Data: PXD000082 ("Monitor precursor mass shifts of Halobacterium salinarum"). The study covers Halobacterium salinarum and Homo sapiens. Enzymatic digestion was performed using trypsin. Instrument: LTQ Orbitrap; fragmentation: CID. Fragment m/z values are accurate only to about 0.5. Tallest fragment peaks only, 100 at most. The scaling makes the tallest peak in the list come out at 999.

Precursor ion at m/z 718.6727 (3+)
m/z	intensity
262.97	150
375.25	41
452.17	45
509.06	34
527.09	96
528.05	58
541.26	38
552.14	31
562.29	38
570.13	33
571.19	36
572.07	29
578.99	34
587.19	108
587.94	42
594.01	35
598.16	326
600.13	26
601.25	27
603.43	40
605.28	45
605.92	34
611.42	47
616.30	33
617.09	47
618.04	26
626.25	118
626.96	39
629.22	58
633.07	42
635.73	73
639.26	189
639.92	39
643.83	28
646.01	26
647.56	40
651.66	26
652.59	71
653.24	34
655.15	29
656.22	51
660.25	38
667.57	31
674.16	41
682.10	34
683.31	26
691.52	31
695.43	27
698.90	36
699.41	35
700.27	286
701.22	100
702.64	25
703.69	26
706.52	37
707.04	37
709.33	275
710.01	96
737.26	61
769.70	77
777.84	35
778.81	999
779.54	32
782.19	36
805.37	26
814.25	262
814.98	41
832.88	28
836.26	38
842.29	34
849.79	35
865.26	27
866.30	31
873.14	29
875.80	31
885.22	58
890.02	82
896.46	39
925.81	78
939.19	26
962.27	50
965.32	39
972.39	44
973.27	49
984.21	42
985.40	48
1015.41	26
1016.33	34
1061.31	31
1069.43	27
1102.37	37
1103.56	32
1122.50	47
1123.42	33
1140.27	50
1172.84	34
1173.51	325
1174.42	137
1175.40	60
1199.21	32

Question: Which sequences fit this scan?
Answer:
1) GMPVAAAPPDGEVTDEELAER (near certain)

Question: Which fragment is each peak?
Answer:
778.81	y14 2+
598.16	b7
1173.51	y10-NH3
814.25	y15 2+
1174.42	y10-NH3 M+1
587.19	y10-H2O 2+ or y10-NH3 2+
527.09	b6
375.25	y3
695.43	b8

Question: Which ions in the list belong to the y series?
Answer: y3, y14 and y15.

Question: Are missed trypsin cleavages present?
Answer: No missed sites.

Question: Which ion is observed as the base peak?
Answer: The signal at m/z 778.81 corresponds to y14 2+, namely the last 14 residues (PPDGEVTDEELAER), charge 2+.